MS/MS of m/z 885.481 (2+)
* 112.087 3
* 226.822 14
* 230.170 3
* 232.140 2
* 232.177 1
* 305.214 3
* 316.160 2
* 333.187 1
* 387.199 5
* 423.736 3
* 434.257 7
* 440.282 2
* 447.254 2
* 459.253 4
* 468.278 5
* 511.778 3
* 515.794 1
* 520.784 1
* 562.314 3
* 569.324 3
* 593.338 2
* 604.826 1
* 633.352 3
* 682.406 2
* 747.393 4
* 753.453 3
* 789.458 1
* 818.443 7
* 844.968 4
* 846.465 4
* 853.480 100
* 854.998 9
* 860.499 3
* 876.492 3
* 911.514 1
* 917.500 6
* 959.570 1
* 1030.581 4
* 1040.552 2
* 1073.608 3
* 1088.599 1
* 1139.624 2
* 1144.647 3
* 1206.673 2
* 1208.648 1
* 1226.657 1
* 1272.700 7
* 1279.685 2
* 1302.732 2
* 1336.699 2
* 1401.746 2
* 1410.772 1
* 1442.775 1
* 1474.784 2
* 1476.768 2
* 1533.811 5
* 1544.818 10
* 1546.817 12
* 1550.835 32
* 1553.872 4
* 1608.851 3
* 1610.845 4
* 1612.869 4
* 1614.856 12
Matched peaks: {"232.140": "y2 +GR", "333.187": "y3 +T", "593.338": "y5 +FL", "1208.648": "y11", "604.826": "y11++", "1336.699": "y12 +Q", "434.257": "b1 +(tmtpro)-E", "562.314": "b2 +Q", "633.352": "b3 +A", "747.393": "b4 +N", "846.465": "b5 +V", "917.500": "b6 +A", "1030.581": "b7 +L", "316.160": "y3-NH3", "789.458": "y7-CH4SO", "860.499": "y8-CH4SO", "959.570": "y9-CH4SO", "1073.608": "y10-CH4SO", "1144.647": "y11-CH4SO", "1272.700": "y12-CH4SO", "853.480": "precursor-CH4SO++", "112.087": "Imm-R-NH3", "305.214": "whole tag"}
Interpretation: (tmtpro)-EQANVALM(ox)FLTGR
Confidence: 90%
Chemical formula: C71[13C]7H129N19[15N]2O23S
Monoisotopic mass: 1768.9466 Da
Intensity explained: 47%
Bonds covered: 10 of 12
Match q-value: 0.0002
Precursor neutral mass: 1768.947 Da
Residues whose order the peaks leave open: F9-L10, G12-R13

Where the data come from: Digestion protease: trypsin. The instrument was Orbitrap Fusion Lumos.